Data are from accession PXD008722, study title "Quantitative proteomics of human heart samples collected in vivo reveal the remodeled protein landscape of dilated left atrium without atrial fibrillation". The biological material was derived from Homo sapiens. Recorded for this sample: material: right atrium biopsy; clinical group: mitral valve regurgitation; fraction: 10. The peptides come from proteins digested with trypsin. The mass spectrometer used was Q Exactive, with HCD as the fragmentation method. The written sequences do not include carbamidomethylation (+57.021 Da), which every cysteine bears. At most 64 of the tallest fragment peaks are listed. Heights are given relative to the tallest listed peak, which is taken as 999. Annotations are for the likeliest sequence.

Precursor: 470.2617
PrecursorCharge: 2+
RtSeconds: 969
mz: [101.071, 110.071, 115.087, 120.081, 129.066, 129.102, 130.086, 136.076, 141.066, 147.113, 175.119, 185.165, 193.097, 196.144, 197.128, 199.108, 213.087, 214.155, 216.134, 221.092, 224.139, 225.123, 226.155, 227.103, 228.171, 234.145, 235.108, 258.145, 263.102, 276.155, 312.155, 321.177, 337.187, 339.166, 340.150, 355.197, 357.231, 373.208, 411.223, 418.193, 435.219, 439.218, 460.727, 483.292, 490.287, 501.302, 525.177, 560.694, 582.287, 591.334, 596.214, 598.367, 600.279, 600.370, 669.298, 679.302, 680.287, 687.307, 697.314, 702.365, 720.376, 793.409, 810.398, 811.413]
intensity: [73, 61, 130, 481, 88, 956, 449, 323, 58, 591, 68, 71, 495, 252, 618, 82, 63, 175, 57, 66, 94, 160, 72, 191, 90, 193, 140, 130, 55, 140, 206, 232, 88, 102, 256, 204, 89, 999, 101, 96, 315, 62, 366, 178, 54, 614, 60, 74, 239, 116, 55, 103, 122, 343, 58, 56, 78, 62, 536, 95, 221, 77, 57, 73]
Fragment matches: 101.071 [imm. Q]; 129.102 [y1-H2O]; 130.086 [y1-NH3]; 147.113 [y1]; 258.145 [y2-H2O]; 276.155 [y2]; 312.155 [a3]; 340.150 [b3]; 355.197 [y3-H2O]; 357.231 [y6^2]; 373.208 [y3]; 411.223 [a4]; 439.218 [b4]; 483.292 [y4-H2O]; 501.302 [y4]; 600.370 [y5]; 793.409 [b7]
Leading candidate: [-17.0265]-QDIVKPEK (0.99)
Mods: cyclisation to pyroglutamate on the N-terminus | Molecular formula: C42H70N10O14 | Monoisotopic mass: 938.5073 Da | Precursor mass error: +1.6 ppm | Matched intensity: 43% | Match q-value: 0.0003 | Source protein: Triadin (TRDN, Q13061) | Location: 543-550 | Neutral mass: 938.509 Da
Further peaks fit a co-eluting peptide: QLDFNSSK, charge 2, m/z 469.73; its peaks: 234.145 [y2]; 321.177 [y3]; 435.219 [y4]; 582.287 [y5]; 697.314 [y6]; 810.398 [y7]